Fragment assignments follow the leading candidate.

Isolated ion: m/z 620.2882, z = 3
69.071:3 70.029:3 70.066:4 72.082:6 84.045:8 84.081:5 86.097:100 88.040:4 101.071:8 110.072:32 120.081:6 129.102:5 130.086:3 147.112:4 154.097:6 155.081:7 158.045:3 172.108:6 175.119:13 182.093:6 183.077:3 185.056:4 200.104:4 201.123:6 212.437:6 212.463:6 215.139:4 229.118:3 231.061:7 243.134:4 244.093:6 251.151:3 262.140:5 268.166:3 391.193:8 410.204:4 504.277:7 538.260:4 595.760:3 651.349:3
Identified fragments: 175.119 = y1; 391.193 = y3; 504.277 = y4; 595.760 = y10++; 200.104 = b2; 182.093 = b2-H2O; 183.077 = b2-NH3; 410.204 = b4-H2O; 538.260 = b5-H2O; 651.349 = b6-H2O; 101.071 = a1; 172.108 = a2; 201.123 = int ID-CO; 215.139 = int IT; 229.118 = int ID; 231.061 = int DD; 244.093 = int DQ; 251.151 = int LH; 84.045 = immonium Q-NH3; 86.097 = immonium L/I; 88.040 = immonium D; 110.072 = immonium H; 120.081 = immonium F
Proposed peptide: QAIDQLHGDFDDITDR [probable]
Modifications: none
Chemical formula: C78H119N23O30
Calculated mass: 1857.8493 Da
Share of listed intensity explained: 76%
Bond coverage: 5 of 15
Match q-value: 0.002
Precursor neutral mass: 1857.843 Da
Order not shown by the fragments: Q1-A2, I3-L6, H7-D12, T14-D15

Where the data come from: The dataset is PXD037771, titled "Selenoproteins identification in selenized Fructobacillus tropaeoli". The specimen is from Fructobacillus tropaeoli. The sample: strain: CRL 2034; material: cell-free extract; medium: MRSf; time: 24 h growth; extract: size-exclusion chromatography selenium peak fraction, trypsin digest. Cleavage enzyme: trypsin. Fragmentation was carried out by HCD, with Q Exactive HF as the instrument.